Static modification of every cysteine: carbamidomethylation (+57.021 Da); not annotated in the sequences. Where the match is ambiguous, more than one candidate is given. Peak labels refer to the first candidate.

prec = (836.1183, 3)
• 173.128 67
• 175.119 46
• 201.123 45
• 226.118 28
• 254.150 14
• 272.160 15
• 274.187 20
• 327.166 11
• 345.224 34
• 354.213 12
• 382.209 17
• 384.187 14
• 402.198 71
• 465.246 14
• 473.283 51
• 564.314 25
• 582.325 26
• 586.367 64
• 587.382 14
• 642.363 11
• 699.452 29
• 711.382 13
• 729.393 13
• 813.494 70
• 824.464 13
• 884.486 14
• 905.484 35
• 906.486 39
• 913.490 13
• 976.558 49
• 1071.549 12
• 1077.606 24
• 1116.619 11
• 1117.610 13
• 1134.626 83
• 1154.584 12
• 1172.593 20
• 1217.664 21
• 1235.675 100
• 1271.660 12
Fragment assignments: 175.119: y1+; 274.187: y2+; 345.224: y3+; 473.283: y4+; 586.367: y5+; 699.452: y6+; 813.494: y7+; 976.558: y8+; 1077.606: y9+; 1134.626: y10+; 1235.675: y11+; 201.123: b2+; 272.160: b3+; 582.325: b7+; 729.393: b8+; 1172.593: b12+; 1271.660: b13+; 1116.619: y10-H2O+; 1217.664: y11-H2O+; 254.150: b3-H2O+; 465.246: b6-H2O+; 564.314: b7-H2O+; 711.382: b8-H2O+; 824.464: b9-H2O+; 1154.584: b12-H2O+; 173.128: a2+; 226.118: int AGP; 402.198: int SNVT
Sequence: SIAGPGVFIESNVTGTYNLLQAVR 99%
PTMs: none; Elemental formula: C112H180N30O35; Bonds covered: 16 of 23; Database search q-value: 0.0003; Precursor neutral mass: 2505.333 Da; Order not fixed by the main ion series: S1-I2, G4-V7, I9-N12

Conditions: Sample conditions: organism: Synechococcus; treatment: cyanophage infection. Proteins were proteolysed with trypsin. Fragmentation by HCD; spectra measured on Q Exactive.